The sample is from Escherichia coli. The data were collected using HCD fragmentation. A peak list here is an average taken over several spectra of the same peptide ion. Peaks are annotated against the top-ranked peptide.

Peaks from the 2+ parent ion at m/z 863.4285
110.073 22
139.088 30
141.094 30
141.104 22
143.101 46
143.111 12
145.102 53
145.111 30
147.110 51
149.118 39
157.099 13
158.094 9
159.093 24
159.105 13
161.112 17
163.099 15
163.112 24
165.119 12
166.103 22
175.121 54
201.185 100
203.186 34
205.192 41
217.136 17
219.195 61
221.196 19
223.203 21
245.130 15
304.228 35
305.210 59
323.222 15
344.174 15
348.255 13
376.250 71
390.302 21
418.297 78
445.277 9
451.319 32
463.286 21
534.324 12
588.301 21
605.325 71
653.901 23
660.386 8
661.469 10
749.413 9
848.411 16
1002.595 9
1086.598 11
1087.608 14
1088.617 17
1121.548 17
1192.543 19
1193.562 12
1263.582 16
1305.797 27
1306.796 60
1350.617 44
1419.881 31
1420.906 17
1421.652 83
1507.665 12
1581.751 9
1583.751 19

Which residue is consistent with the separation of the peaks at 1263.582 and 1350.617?
The gap amounts to 87.035; the matching residue is serine (S) at residue mass 87.032.

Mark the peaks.
m/z 158.094: y1-NH3
m/z 159.093: immonium W
m/z 175.121: y1
m/z 305.210: tag ion
m/z 344.174: y2-NH3
m/z 348.255: a1
m/z 376.250: b1
m/z 445.277: b2-H2O
m/z 463.286: b2
m/z 534.324: b3
m/z 588.301: y4-NH3
m/z 605.325: y4
m/z 749.413: b5
m/z 848.411: y6
m/z 1121.548: b8
m/z 1192.543: y9
m/z 1193.562: y9 isotope
m/z 1263.582: y10
m/z 1350.617: y11

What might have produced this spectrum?
[iTRAQ8plex]-ASASQENEPFWR
Conf.: 0.99